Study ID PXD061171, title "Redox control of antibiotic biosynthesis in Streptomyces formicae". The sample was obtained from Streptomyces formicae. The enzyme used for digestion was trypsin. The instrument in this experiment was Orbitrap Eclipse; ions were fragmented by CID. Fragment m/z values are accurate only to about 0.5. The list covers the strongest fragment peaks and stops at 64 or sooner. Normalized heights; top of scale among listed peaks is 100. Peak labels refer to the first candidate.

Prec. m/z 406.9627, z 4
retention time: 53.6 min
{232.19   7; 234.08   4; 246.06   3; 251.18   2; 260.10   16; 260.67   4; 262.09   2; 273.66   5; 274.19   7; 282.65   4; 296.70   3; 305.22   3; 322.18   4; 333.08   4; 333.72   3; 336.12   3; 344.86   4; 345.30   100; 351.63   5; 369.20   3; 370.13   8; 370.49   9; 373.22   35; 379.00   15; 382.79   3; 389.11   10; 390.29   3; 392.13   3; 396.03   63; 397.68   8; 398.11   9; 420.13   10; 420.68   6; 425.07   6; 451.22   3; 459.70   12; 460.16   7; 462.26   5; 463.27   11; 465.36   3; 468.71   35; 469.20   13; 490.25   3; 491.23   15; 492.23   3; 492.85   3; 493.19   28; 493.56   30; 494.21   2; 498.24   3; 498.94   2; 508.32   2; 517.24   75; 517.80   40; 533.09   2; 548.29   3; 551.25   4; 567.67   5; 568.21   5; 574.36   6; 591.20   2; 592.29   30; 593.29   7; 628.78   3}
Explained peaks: 345.30 -> y_9^3 or b_3^2 | 517.24 -> y_9^2 | 468.71 -> y_8^2 | 592.29 -> b_2 | 491.23 -> b_1 | 379.00 -> y_10^3 | 463.27 -> a_1 | 420.13 -> y_7^2 | 593.29 -> b_2 isotope | 232.19 -> y_2 | 369.20 -> y_3 | 492.23 -> b_1 isotope | 498.24 -> y_4
Leading candidate: (+304.21)-WTPPHGFEHGR [99%]
PTMs: a TMTpro tag on the N-terminus | Calculated monoisotopic mass: 1623.8231 Da | Precursor error: -0.9 ppm | Matched intensity: 43% | From protein: Secreted protein (KY5_1819c, A0A291Q5S1)